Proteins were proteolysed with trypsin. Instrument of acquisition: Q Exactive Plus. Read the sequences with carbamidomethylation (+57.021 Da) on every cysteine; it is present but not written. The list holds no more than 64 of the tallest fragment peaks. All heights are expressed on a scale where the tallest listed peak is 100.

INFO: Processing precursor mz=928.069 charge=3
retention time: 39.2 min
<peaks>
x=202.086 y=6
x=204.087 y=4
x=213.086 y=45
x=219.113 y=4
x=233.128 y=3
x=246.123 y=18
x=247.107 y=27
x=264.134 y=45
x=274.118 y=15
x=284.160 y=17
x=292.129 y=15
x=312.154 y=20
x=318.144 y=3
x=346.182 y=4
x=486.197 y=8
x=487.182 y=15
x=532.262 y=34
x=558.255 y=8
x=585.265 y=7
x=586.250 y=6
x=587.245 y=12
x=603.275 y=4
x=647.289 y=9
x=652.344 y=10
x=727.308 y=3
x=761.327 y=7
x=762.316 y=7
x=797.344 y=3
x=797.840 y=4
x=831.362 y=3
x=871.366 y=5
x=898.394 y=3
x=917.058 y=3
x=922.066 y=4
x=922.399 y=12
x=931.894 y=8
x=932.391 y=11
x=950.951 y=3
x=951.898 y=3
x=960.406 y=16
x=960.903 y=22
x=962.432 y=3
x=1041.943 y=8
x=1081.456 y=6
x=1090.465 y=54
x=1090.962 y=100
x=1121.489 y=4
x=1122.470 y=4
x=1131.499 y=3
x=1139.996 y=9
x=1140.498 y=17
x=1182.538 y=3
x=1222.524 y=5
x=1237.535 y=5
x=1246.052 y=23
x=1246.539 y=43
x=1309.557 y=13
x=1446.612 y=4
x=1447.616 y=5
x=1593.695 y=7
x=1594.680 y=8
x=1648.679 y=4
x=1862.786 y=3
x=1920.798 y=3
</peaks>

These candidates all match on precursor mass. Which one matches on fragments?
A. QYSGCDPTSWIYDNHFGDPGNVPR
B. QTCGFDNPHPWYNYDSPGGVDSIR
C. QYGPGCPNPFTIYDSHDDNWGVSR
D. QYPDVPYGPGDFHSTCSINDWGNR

QYPDVPYGPGDFHSTCSINDWGNR, candidate D. How many b and y ions does each candidate match? 2 for A, 0 for B, 3 for C and 18 for D.

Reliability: 99%
Fragment assignments: {"213.086": "int(PD)", "264.134": "a2", "274.118": "b2-H2O", "292.129": "b2", "312.154": "int(PDV)", "318.144": "int(PYG)", "346.182": "y3", "486.197": "b4-H2O", "487.182": "b4-NH3", "532.262": "y4", "585.265": "b5-H2O", "586.250": "b5-NH3", "587.245": "int(PYGPGD)", "603.275": "b5", "647.289": "y5", "761.327": "y6", "797.344": "y13^2", "797.840": "y13^2 iso1", "831.362": "b15^2", "922.066": "parent-H2O^3", "922.399": "parent-NH3^3", "931.894": "y16^2", "932.391": "y16^2 iso1", "951.898": "y17-NH3^2", "960.406": "y17^2", "960.903": "y17^2 iso1", "1041.943": "y18^2", "1081.456": "y19-H2O^2", "1090.465": "y19^2", "1090.962": "y19^2 iso1", "1139.996": "y20^2", "1140.498": "y20^2 iso1", "1222.524": "y10", "1237.535": "y22-NH3^2", "1309.557": "y11", "1446.612": "y12", "1447.616": "y12 iso1", "1593.695": "y13", "1862.786": "y16"}